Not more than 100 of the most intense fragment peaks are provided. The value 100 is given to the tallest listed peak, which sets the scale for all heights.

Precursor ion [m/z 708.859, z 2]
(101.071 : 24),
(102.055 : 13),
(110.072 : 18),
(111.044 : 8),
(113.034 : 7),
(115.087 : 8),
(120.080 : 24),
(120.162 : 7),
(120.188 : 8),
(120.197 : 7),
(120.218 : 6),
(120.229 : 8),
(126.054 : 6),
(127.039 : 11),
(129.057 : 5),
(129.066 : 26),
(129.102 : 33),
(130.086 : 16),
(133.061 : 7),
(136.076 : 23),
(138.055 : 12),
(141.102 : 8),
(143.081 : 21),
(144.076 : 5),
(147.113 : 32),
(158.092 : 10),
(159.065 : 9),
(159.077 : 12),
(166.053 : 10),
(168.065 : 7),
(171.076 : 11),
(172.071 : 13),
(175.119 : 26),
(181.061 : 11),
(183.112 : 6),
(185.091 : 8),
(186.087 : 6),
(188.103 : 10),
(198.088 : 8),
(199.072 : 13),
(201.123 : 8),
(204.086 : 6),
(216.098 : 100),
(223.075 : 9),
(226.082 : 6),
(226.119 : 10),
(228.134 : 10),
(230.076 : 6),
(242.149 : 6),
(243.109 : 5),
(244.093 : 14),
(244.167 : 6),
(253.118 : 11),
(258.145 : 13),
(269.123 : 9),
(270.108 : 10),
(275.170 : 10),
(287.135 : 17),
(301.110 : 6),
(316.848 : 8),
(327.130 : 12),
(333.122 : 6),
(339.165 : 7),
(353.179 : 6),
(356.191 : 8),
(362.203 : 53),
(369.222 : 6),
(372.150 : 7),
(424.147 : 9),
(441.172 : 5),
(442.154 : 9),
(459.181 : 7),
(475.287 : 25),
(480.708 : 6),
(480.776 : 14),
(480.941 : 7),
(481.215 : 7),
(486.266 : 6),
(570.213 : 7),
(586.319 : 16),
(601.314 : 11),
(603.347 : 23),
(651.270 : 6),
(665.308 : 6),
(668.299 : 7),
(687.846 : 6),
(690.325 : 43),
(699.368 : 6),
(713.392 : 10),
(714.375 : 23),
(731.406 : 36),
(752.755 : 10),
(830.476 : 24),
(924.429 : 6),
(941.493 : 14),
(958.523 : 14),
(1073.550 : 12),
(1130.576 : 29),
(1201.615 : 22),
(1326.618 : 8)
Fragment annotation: y1 = 147.113, y2 = 275.170, y3 = 362.203, y4 = 475.287, y5 = 603.347, y6 = 731.406, y7 = 830.476, y8 = 958.523, y9 = 1073.550, y10 = 1130.576, y11 = 1201.615, y11++ = 601.314, b2 = 216.098, b3 = 287.135, b5 = 459.181, y1-H2O = 129.102, y1-NH3 = 130.086, y2-NH3 = 258.145, y5-NH3 = 586.319, y6-H2O = 713.392, y6-NH3 = 714.375, y8-NH3 = 941.493, b2-H2O = 198.088, b2-NH3 = 199.072, b3-H2O = 269.123, b3-NH3 = 270.108, b4-NH3 = 327.130, b5-H2O = 441.172, b5-NH3 = 442.154, b6-NH3 = 570.213, b7-H2O = 668.299, b9-H2O = 924.429, a2 = 188.103, internal AG = 129.066, internal NA-CO = 158.092, internal LS-H2O = 183.112, internal NA = 186.087, internal LS = 201.123, internal QV = 228.134, internal QL = 242.149, internal NAG = 243.109, internal DQ = 244.093, internal QVQ = 356.191, internal AGDQ = 372.150, imm(Q) = 101.071
Likeliest peptide: TNAGDQVQQLSQK 99%
Elemental formula: C57H97N19O23
Explained intensity: 59%
Protein match: Signal recognition particle subunit SRP72 (Srp72, Q5BHY9)
Measured neutral mass: 1415.703 Da

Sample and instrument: Source species: Drosophila melanogaster. The digest was prepared with trypsin. Data were collected with HCD fragmentation on Q Exactive.